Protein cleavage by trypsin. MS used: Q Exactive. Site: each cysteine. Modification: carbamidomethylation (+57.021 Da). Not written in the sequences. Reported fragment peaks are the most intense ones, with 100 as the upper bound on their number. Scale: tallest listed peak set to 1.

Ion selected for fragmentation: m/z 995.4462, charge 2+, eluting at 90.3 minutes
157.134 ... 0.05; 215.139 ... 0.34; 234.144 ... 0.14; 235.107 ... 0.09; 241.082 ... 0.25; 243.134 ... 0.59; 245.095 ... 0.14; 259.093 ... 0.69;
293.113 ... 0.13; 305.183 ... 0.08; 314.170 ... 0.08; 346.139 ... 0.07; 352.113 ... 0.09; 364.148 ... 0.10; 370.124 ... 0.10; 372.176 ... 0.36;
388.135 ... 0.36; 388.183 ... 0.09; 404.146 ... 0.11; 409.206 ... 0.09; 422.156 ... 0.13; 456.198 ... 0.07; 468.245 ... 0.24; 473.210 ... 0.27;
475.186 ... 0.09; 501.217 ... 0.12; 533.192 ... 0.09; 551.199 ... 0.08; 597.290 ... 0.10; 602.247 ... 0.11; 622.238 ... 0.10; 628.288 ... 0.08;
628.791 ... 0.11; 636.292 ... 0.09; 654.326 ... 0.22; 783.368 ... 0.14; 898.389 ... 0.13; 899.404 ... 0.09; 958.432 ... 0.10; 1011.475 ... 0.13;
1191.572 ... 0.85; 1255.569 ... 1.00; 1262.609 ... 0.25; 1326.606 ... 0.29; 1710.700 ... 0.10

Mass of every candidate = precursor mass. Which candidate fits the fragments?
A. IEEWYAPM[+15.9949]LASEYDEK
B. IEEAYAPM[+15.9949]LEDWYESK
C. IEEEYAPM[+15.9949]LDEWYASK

C.

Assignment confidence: almost certain, 99%
Annotated peaks: 234.144: y2, 305.183: y3, 468.245: y4, 654.326: y5, 783.368: y6, 898.389: y7, 1011.475: y8, 1255.569: y10, 628.288: y10++, 1326.606: y11, 243.134: b2, 372.176: b3, 501.217: b4, 1191.572: y10-CH4SO, 1262.609: y11-CH4SO, 215.139: a2, 235.107: int. YA, 241.082: int. EE-H2O, 245.095: int. PM[+15.9949], 259.093: int. EE, 293.113: int. EY, 346.139: int. EYA-H2O, 364.148: int. EYA, 370.124: int. EEE-H2O, 388.135: int. EEE, 404.146: int. EEY-H2O, 422.156: int. EEY, 551.199: int. EEEY, 602.247: int. PM[+15.9949]LDE, 628.791: y10++ iso1